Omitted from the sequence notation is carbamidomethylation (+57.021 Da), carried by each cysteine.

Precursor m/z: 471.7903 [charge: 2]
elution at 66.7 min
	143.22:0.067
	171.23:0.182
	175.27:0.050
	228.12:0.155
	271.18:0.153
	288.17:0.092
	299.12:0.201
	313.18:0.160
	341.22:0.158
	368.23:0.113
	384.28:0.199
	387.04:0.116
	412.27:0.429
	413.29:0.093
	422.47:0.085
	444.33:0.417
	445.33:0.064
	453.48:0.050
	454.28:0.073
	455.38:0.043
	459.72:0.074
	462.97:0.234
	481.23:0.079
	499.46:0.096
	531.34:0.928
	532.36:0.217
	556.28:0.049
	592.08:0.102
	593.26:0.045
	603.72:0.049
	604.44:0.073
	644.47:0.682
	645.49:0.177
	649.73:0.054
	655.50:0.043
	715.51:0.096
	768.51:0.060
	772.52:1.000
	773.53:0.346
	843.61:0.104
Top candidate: VAGALSGVLR (99%)
Monoisotopic mass: 941.5658 Da; Precursor mass error: +0.2 ppm; Intensity explained: 87%; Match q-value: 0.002; Protein's organism: Thermaerobacillus caldiproteolyticus; Order not shown by the fragments: none
Matched peaks: 772.52 [y8] | 531.34 [y5] | 644.47 [y6] | 412.27 [b5] | 444.33 [y4] | 773.53 [y8 isotope] | 462.97 [precursor-H2O 2+] | 532.36 [y5 isotope] | 299.12 [b4] | 384.28 [a5] | 171.23 [b2] | 645.49 [y6 isotope] | 228.12 [b3] | 271.18 [a4 or y2-NH3] | 387.04 [y8 2+] | 843.61 [y9] | 715.51 [y7] | 499.46 [b6] | 413.29 [b5 isotope] | 288.17 [y2] | 422.47 [y9 2+] | 481.23 [b6-H2O] | 143.22 [a2] | 445.33 [y4 isotope] | 768.51 [b9] | 175.27 [y1] | 556.28 [b7] | 655.50 [b8]

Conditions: Sample from Thermaerobacillus caldiproteolyticus. Experimental condition: strain: 1A02591; material: culture supernatant (secretome); medium: casein medium (0.3% casein, 0.2% yeast extract, artificial seawater, pH 7.5); time: 12 h growth at 55°C; extract: TCA/acetone precipitated proteins, trypsin digest; genome: JAEILW000000000. Peptides were produced with trypsin as the protease. MS2 spectra: CID, acquired on LTQ Orbitrap Elite. MS2 resolution: low (0.5 m/z tolerance).